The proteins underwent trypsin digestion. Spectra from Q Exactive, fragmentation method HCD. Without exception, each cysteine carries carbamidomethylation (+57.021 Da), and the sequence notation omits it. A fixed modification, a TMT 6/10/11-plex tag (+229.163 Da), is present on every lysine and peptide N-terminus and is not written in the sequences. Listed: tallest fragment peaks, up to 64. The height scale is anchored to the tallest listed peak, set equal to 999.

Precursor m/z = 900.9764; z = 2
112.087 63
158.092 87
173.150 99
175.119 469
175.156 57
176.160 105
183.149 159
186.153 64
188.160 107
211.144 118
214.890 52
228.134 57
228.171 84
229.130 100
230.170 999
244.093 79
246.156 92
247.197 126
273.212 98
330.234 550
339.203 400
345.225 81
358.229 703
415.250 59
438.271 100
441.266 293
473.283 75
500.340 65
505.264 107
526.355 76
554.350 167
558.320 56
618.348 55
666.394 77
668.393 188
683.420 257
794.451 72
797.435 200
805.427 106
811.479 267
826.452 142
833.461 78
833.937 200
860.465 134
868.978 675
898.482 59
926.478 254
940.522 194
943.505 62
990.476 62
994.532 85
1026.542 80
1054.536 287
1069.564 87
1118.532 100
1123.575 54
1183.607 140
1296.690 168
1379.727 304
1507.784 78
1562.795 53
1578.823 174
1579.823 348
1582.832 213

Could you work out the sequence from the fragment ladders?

The precursor is at m/z 900.9764, its charge is 2+, and its neutral mass is 1799.938 Da.

y ladder (C-terminus first), start = water + proton (19.018):
y1 175.119: +156.101 = R
y2 246.156: +71.037 = A
y3 345.225: +99.069 = V
y4 473.283: +128.058 = Q
y6 683.420: +210.137 = a gap consistent with L/I + P
y7 811.479: +128.059 = Q
y8 940.522: +129.043 = E
y9 1069.564: +129.042 = E
y10 1183.607: +114.043 = N
y11 1296.690: +113.083 = L/I
Delta mass, final y ion to intact peptide (MH+): 504.26 = a gap consistent with M(+15.99) + Q, after taking off the terminal +229.16

b series, N-terminal residue first, counted from a proton (1.007):
b1 358.229: +357.222 = Q with the terminal +229.16
b2 505.264: +147.035 = M(+15.99)
b3 618.348: +113.084 = L/I
b? 990.476: +372.128 = a gap that this step does not resolve
b? 1118.532: +128.056 = Q

What the steps support is QM(+15.99)LNEEQ[210.137 Da]QVAR; they leave the rest open. Each L may be isoleucine.

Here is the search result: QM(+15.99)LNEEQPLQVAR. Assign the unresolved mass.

Gap 210.137 -> PL (210.137)
The whole peptide comes to 1799.940 Da, against 1799.938 measured.

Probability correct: 0.99
Peak annotations: imm. R-NH3 at 112.087, y1-NH3 at 158.092, y1 at 175.119, y2-NH3 at 229.130, tag ion at 230.170, y2 at 246.156, a1 at 330.234, int(QPL) at 339.203, y3 at 345.225, b1 at 358.229, int(PLQV) at 438.271, b2-CH4SO at 441.266, y4 at 473.283, b2 at 505.264, b3-CH4SO at 554.350, b3 at 618.348, y6-NH3 at 666.394, b4-CH4SO at 668.393, y6 at 683.420, y7-NH3 at 794.451, b5-CH4SO at 797.435, y7 at 811.479, prec-CH4SO^2 at 868.978, b6-CH4SO at 926.478, y8 at 940.522, b6 at 990.476, b7-CH4SO at 1054.536, y9 at 1069.564, b7 at 1118.532, y10 at 1183.607, y11 at 1296.690, y12-CH4SO at 1379.727